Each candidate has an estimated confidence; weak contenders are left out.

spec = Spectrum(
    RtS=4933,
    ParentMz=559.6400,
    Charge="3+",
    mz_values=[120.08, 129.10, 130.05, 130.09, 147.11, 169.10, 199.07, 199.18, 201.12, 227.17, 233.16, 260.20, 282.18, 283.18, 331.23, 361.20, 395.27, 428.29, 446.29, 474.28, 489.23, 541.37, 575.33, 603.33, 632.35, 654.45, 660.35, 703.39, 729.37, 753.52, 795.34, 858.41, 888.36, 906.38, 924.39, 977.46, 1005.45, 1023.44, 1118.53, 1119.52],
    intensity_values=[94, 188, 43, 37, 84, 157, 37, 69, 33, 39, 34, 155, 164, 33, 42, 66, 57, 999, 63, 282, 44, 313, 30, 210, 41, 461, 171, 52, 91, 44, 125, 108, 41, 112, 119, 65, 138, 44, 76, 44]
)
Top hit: RFGLEGC[Dioxidation]EVLIPALK, probability 90%
Calculated mass: 1675.8967 Da
Intensity explained: 88%
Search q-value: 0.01
Protein's organism: Mus musculus
Observed mass: 1675.898 Da
Residues whose order the peaks leave open: R1-G3
Peak annotations: 428.29 [y4]; 654.45 [y6]; 541.37 [y5]; 474.28 [b4]; 603.33 [b5]; 129.10 [y1-H2O]; 660.35 [b6]; 282.18 [int IPA]; 169.10 [int PA]; 260.20 [y2]; 1005.45 [b9-H2O]; 795.34 [b7]; 924.39 [b8]; 906.38 [b8-H2O]; 120.08 [Imm-F]; 147.11 [y1]; 1118.53 [b10-H2O]; 199.18 [int LI-CO]; 361.20 [b3]; 446.29 [a4]; 395.27 [int LIPA]; 1119.52 [b10-NH3]; 753.52 [y7]; 331.23 [y3]; 632.35 [a6]; 227.17 [int LI]; 130.09 [y1-NH3]; 575.33 [a5]

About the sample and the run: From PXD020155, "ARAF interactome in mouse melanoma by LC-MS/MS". Sample source (organism): Mus musculus. NP40 lysis; anti-ARAF immunoprecipitation with protein-A magnetic beads; on-bead trypsin/LysC digestion; C18 StageTip desalting; nanoLC on a 50 cm C18 column; Q Exactive HF-X, data-dependent top-20 HCD, label-free. Recorded for this sample: strain: NRAS-mutated mouse melanoma cells; material: cultured melanoma cells; medium: HAM F-12 with 10% fetal bovine serum; extract: anti-ARAF immunoprecipitation, on-bead tryptic digest. Peptides were produced with trypsin as the protease. Instrument: Q Exactive HF-X; fragmentation: HCD.